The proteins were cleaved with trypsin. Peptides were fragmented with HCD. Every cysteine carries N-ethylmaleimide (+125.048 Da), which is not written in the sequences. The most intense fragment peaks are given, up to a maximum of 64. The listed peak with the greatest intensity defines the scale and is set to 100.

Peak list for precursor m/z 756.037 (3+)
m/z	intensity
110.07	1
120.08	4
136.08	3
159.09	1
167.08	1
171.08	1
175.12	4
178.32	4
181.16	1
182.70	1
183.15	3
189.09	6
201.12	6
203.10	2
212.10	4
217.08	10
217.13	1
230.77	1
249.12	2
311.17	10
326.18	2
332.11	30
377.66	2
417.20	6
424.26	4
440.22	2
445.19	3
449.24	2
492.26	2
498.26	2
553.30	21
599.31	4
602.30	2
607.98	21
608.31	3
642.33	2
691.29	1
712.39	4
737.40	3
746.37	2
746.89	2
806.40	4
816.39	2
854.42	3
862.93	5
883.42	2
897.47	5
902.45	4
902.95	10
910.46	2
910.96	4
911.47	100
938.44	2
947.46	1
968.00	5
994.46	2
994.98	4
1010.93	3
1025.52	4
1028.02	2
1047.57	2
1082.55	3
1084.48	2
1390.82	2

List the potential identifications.
* SEDIPLQHTFNSGQITWHR, 0.99

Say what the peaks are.
imm H at 110.07, imm F at 120.08, imm W at 159.09, y1 at 175.12, a2 at 189.09, b2 at 217.08, internal TF at 249.12, b3 at 332.11, a4 at 417.20, b4 at 445.19, y7++ at 449.24, y3 at 498.26, y4 at 599.31, y5 at 712.39, y13++ at 806.40, y14-NH3++ at 854.42, y14++ at 862.93, y7 at 897.47, y15-NH3++ at 902.95, y15++ at 911.47, y16++ at 968.00, y17++ at 1025.52

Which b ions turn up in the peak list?
b2, b3 and b4.

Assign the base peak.
mz=911.47; ion=y15++; description=the last 15 residues (PLQHTFNSGQITWHR), charge 2+

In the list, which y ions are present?
y1, y3, y4, y5, y7, y13, y14, y15, y16 and y17.